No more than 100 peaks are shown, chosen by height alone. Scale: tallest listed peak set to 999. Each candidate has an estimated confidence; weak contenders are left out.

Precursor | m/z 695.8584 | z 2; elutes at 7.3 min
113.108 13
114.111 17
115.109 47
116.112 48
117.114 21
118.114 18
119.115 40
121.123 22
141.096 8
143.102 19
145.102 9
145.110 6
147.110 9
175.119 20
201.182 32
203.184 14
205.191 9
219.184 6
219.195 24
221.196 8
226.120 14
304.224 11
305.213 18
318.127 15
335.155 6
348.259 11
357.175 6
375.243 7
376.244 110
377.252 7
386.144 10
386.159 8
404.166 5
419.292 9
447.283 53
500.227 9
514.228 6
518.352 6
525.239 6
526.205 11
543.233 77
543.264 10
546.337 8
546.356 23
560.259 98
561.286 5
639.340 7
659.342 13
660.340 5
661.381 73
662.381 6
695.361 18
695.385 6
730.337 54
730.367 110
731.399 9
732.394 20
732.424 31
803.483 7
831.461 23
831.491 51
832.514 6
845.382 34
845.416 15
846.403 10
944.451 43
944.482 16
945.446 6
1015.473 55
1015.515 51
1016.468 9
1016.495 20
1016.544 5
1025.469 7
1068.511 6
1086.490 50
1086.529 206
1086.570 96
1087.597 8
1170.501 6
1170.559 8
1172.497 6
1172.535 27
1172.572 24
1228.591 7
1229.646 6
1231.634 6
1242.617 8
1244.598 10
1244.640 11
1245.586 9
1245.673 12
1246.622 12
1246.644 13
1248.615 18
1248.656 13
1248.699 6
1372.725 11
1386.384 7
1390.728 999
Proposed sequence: [iTRAQ8plex]-AAVDAVPQC[Carbamidomethyl]R, probability 99%
Chemical formula: C51[13C]7H99N18[15N]O18S
Calculated monoisotopic mass: 1389.7341 Da
Mass error: -22.9 ppm
Cleavages seen: 8 of 9
Precursor neutral mass: 1389.702 Da
Order not fixed by the main ion series: P7-Q8
Ion assignments: 175.119: y1; 335.155: y2; 560.259: y4; 659.342: y5; 730.367: y6; 845.382: y7; 944.451: y8; 1015.515: y9; 376.244: b1; 447.283: b2; 546.356: b3; 661.381: b4; 732.424: b5; 831.491: b6; 318.127: y2-NH3; 543.233: y4-NH3; 357.175: y6-NH3 2+; 348.259: a1; 419.292: a2; 518.352: a3; 305.213: tag ion; 113.108: reporter ion; 114.111: reporter ion; 115.109: reporter ion; 116.112: reporter ion; 117.114: reporter ion; 118.114: reporter ion; 119.115: reporter ion; 121.123: reporter ion; 660.340: y5 13C; 662.381: b4 13C; 945.446: y8 13C

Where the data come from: The sample material stems from Arachis hypogaea. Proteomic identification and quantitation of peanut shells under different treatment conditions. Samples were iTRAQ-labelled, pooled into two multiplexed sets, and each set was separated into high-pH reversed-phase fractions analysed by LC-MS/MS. Recorded for this sample: run type: fraction series; material: shell; extract: high-pH reversed-phase peptide fraction; itraq channels: mixed treatment conditions. Cleavage enzyme: trypsin. MS used: TripleTOF 5600.